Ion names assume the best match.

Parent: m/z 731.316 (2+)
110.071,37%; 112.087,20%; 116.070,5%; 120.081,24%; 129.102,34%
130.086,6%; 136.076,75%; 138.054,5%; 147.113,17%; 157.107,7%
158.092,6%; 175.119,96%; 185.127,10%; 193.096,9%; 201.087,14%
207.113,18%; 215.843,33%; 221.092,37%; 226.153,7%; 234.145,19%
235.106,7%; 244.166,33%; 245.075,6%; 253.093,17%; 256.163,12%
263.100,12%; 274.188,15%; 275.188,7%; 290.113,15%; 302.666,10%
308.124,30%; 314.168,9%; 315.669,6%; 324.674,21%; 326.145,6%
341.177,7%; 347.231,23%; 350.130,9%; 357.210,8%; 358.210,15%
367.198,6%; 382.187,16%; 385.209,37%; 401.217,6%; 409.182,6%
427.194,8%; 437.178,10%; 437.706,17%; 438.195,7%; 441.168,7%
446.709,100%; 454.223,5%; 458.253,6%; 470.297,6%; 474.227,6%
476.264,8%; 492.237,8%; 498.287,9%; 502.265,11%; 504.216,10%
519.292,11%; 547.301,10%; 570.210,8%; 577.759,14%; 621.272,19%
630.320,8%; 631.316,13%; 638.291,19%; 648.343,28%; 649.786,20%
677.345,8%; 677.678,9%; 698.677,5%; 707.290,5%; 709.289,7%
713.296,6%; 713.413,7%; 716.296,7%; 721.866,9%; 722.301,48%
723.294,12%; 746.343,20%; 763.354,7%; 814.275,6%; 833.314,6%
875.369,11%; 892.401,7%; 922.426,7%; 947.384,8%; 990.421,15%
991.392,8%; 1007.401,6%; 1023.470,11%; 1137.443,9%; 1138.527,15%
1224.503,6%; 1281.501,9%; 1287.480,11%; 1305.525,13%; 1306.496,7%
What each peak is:
- 175.119: y1
- 519.292: y4
- 648.343: y5
- 382.187: y6^2
- 892.401: y7
- 446.709: y7^2
- 504.216: y8^2
- 577.759: y9^2
- 621.272: y10^2
- 649.786: y11^2
- 221.092: b2
- 308.124: b3
- 570.210: b5
- 814.275: b7
- 157.107: y1-18
- 158.092: y1-17
- 502.265: y4-17
- 630.320: y5-18
- 631.316: y5-17
- 746.343: y6-17
- 875.369: y7-17
- 437.706: y7-18^2
- 438.195: y7-17^2
- 990.421: y8-17
- 1224.503: y10-17
- 290.113: b3-18
- 437.178: b4-18
- 193.096: a2
- 722.301: precursor-18^2
- 207.113: internal SF-28
- 235.106: internal SF
- 245.075: internal DE
- 263.100: internal FD
- 474.227: internal ETSR
- 112.087: Imm-R-17
- 120.081: Imm-F
- 136.076: Imm-Y
Putative peptide: YGSFDEDETSRR (confidence 0.99)
Mods: none
Molecular formula: C60H88N18O25
Explained intensity: 52%
Cleavages seen: 9 of 11
Source protein: N acetylgalactosamine kinase (A0A068YA71)
Residues: 5-16
Protein's organism: Echinococcus multilocularis
Observed mass: 1460.617 Da

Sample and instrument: The biological source of the sample is Echinococcus multilocularis. Conditions of this sample: material: metacestode vesicle tissue; method: nanoLC C18, Q Exactive, data-dependent label-free. The peptides result from digestion with trypsin. Fragmentation: HCD.